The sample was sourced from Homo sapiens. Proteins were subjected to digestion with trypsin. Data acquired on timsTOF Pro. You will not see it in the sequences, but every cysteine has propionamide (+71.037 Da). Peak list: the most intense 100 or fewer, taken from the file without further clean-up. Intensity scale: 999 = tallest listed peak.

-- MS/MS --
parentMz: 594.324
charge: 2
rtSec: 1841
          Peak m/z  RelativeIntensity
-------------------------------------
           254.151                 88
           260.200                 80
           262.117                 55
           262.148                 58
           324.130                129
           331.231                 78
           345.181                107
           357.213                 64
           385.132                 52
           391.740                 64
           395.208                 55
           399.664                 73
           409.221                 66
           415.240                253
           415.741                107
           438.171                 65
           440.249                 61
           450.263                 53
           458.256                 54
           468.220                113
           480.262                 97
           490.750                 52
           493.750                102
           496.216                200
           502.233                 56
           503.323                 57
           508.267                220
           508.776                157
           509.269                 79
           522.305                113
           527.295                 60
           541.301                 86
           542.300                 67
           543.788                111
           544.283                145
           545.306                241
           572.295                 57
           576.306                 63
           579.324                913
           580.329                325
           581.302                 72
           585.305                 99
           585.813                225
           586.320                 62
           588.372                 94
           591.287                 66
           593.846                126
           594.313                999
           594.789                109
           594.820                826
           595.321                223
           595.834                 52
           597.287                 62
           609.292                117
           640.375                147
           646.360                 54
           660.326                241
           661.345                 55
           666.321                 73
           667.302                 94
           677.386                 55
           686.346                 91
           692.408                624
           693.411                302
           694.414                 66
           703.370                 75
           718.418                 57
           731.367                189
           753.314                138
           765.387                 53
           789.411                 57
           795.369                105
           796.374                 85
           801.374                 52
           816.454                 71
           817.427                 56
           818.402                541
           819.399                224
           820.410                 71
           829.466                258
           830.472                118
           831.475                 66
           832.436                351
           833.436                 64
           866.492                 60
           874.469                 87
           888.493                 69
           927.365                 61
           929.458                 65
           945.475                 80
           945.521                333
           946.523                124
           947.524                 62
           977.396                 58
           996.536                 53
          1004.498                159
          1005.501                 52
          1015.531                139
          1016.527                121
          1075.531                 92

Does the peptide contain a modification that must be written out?
No, nothing to report.

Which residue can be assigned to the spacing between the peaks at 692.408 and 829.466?
Delta = 137.058; match: histidine (H) (residue mass 137.059).

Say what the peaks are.
y4 = 522.305; y5 = 579.324; y6 = 692.408; y7 = 829.466; y7++ = 415.240; y9 = 1015.531; y9++ = 508.267; y10++ = 543.788; b5 = 496.216; b6 = 609.292; b7 = 666.321; b8 = 765.387; b6-H2O = 591.287; a5 = 468.220; a6 = 581.302; parent-H2O++ = 585.305; parent++ = 594.313; internal-GEH = 324.130; y7++ 13C = 415.741; y5 13C = 580.329; parent++ 13C = 594.820; parent++ 13C2 = 595.321; y6 13C = 693.411; y6 13C2 = 694.414; y7 13C = 830.472; y7 13C2 = 831.475; y9 13C = 1016.527

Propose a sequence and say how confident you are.
TAGEHLGVTFR, strong, 90%
Probably co-isolated: LASVSADAEVAR/2 at m/z 594.81, with y5 = 545.306; y6 = 660.326; y7 = 731.367; y8 = 818.402; y10 = 1004.498; y11 = 1075.531